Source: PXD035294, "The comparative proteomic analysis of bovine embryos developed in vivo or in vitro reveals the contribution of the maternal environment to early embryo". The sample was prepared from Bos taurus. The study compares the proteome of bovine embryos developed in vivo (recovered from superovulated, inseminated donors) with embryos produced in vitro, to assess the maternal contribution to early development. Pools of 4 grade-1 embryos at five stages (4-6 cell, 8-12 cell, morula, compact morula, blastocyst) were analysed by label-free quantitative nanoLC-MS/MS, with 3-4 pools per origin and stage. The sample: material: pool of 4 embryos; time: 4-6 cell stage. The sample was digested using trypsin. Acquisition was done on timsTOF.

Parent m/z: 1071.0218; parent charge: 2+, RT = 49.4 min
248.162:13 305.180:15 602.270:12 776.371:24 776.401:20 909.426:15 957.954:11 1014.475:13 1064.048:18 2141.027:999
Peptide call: IDSIEDHVNTAAVNVEEGTK - fairly high
Chemical formula: C89H145N25O36
Theoretical neutral mass: 2140.0284 Da
Precursor error: +0.3 ppm
Intensity explained: 95%
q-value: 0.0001
From protein: Syntaxin-17 (STX17, Q5E9Y2)
Observed mass: 2140.029 Da
Residues whose order the peaks leave open: D2-V8, N9-V13, N14-E17, T19-K20
Fragment ions: y2 at 248.162; y3 at 305.180; y7 at 776.371; b8 at 909.426; y19++ at 1014.475; parent at 2141.027